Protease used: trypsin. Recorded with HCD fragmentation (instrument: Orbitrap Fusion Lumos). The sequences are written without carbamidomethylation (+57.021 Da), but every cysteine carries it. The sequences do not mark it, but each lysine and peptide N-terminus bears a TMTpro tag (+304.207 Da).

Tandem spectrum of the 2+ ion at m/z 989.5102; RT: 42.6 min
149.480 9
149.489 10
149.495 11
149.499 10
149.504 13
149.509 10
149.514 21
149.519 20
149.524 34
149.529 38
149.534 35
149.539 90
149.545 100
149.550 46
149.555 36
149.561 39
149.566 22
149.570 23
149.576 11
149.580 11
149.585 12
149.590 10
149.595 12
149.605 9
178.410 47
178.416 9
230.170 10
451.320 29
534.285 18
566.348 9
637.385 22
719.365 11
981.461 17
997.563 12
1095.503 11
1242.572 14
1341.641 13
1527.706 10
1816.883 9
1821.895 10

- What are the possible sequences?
  NDANFDNFVADK
ID confidence: confident, 99%

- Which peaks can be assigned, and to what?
  451.320 y1; 534.285 b2; 566.348 y2; 637.385 y3; 719.365 b4; 981.461 b6; 997.563 y6; 1095.503 b7; 1242.572 b8; 1341.641 b9; 1527.706 b11

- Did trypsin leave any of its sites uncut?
  No missed cleavages.

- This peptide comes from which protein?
  Protein disulfide-isomerase A4 (PDIA4, P13667), residues 68 to 79.

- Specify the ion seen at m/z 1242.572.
  The peak at m/z 1242.572 is the ion b8, which here means the first 8 residues (NDANFDNF), charge 1+.

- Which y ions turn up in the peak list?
  y1, y2, y3 and y6.